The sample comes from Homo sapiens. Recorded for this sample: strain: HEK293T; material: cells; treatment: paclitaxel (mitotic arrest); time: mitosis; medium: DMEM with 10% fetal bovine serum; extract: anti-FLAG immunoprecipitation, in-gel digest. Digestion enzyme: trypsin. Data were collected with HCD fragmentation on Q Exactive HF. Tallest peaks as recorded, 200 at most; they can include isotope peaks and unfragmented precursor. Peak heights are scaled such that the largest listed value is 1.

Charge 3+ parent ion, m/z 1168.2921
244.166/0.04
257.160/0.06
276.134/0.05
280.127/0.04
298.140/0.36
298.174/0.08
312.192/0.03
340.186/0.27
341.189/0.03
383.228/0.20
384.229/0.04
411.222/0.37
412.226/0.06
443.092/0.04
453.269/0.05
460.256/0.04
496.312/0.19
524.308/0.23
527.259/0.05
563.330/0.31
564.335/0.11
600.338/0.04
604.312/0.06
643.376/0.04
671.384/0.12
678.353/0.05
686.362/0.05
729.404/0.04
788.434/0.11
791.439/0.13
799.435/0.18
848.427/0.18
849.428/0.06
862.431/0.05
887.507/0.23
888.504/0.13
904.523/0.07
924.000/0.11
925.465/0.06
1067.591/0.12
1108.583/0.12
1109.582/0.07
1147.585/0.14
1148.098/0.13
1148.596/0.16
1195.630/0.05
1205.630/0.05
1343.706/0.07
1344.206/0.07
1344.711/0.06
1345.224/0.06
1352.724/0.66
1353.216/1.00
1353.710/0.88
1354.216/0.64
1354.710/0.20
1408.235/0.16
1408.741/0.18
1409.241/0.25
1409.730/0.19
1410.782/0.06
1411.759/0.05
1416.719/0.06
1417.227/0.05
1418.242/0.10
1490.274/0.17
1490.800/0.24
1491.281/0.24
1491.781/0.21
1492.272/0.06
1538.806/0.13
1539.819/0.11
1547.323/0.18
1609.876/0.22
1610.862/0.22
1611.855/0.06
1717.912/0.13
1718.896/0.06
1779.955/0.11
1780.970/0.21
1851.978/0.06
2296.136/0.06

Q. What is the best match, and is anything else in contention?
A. APEIIFQPSLIGEEQAGIAETLQYILDRYPK
Reliability: 0.99
Other contenders: nothing close

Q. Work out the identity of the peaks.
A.
  244.166 y2
  563.330 y4
  678.353 y5
  791.439 y6
  904.523 y7
  1067.591 y8
  1195.630 y9
  1538.806 y12
  1609.876 y13
  1779.955 y15
  1147.585 y20++
  1352.724 y24++
  1416.719 y25++
  1490.274 y26++
  298.140 b3
  411.222 b4
  524.308 b5
  671.384 b6
  799.435 b7
  887.507 y7-NH3
  1343.706 y24-H2O++
  1408.235 y25-NH3++
  280.127 b3-H2O
  383.228 a4
  496.312 a5
  276.134 FQ internal
  298.174 PSL internal
  340.186 PEI internal
  453.269 PEII internal
  600.338 PEIIF internal
  341.189 PEI internal isotope
  384.229 a4 isotope
  412.226 b4 isotope
  564.335 y4 isotope
  888.504 y7-NH3 isotope
  1344.206 y24-H2O++ isotope
  1344.711 y24-H2O++ 2nd isotope
  1345.224 y24-H2O++ 3rd isotope
  1353.216 y24++ isotope
  1353.710 y24++ 2nd isotope
  1354.216 y24++ 3rd isotope
  1408.741 y25-NH3++ isotope
  1409.241 y25-NH3++ 2nd isotope
  1417.227 y25++ isotope
  1539.819 y12 isotope
  1780.970 y15 isotope

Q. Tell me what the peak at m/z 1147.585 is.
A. The signal at m/z 1147.585 corresponds to y20++, namely the last 20 residues (GEEQAGIAETLQYILDRYPK), charge 2+.

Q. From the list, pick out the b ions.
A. b3, b4, b5, b6 and b7.

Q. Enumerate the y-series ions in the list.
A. y2, y4, y5, y6, y7, y8, y9, y12, y13, y15, y20, y24, y25 and y26.

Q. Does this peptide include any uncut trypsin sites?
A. The number of missed sites is 1: after R28.